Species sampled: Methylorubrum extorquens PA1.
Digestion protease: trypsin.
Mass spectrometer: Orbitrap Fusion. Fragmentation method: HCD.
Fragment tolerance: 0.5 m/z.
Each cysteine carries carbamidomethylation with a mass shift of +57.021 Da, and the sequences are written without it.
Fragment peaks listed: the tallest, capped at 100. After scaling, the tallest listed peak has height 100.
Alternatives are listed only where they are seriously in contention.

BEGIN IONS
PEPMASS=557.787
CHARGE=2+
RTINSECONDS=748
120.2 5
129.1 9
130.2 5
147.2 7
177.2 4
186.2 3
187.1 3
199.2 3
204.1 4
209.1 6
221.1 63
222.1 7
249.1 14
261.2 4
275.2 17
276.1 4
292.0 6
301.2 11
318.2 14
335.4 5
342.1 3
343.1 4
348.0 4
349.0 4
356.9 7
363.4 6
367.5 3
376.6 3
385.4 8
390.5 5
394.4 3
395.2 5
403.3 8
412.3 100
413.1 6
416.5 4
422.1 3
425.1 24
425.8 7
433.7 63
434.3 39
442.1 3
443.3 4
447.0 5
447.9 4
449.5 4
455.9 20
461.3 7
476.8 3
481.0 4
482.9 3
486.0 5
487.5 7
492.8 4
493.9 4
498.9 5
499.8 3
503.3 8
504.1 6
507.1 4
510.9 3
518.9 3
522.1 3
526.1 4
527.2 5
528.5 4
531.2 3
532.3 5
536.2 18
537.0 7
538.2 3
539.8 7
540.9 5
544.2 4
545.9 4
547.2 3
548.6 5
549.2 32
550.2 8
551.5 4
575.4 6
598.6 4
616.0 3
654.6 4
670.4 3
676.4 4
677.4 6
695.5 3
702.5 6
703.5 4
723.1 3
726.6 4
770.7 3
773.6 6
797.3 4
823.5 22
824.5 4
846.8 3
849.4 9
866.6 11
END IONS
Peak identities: 147.2 (y1 +K), 275.2 (y2 +K), 461.3 (y4 +AD), 532.3 (y5 +A), 823.5 (y8 +PGH), 412.3 (y8++), 129.1 (y1-H2O), 403.3 (y8-H2O++), 549.2 (p-H2O++), 120.2 (immonium F), 824.5 (y8 M+1)
Matches: {"[+43.0058]-TFPGHAADKK": 0.80}
Measured neutral mass: 1113.559 Da